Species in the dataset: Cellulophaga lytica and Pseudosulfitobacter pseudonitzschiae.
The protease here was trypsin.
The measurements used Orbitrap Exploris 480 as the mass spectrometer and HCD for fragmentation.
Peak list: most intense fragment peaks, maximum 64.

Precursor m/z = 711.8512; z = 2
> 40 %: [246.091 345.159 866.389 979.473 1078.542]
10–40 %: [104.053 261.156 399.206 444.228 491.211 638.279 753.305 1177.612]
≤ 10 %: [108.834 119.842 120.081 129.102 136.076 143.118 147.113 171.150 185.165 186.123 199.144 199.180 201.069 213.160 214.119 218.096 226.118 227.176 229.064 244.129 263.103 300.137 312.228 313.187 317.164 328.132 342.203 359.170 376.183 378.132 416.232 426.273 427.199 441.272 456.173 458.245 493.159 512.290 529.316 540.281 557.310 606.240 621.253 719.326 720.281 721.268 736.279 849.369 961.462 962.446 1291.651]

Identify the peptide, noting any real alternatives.
MNVVILDFDDNK, high

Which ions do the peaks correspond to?
m/z 104.053: imm. M
m/z 120.081: imm. F
m/z 129.102: y1-H2O
m/z 147.113: y1
m/z 171.150: VV-CO internal
m/z 185.165: VI-CO internal
m/z 186.123: NV-CO internal
m/z 199.144: VV internal
m/z 199.180: IL-CO internal
m/z 213.160: VI internal
m/z 214.119: NV internal
m/z 218.096: a2
m/z 227.176: IL internal
m/z 229.064: b2-NH3
m/z 244.129: y2-NH3
m/z 246.091: b2
m/z 261.156: y2
m/z 263.103: DF internal
m/z 312.228: VVI internal
m/z 313.187: NVV internal
m/z 317.164: a3
m/z 328.132: b3-NH3
m/z 342.203: ILD internal
m/z 345.159: b3
m/z 376.183: y3
m/z 378.132: DFD internal
m/z 416.232: a4
m/z 426.273: NVVI internal
m/z 427.199: b4-NH3
m/z 441.272: VILD internal
m/z 444.228: b4
m/z 491.211: y4
m/z 493.159: DFDD internal
m/z 529.316: a5
m/z 540.281: b5-NH3
m/z 557.310: b5
m/z 621.253: y5-NH3
m/z 638.279: y5
m/z 736.279: y6-NH3
m/z 753.305: y6
m/z 849.369: y7-NH3
m/z 866.389: y7
m/z 961.462: y8-H2O
m/z 962.446: y8-NH3
m/z 979.473: y8
m/z 1078.542: y9
m/z 1177.612: y10
m/z 1291.651: y11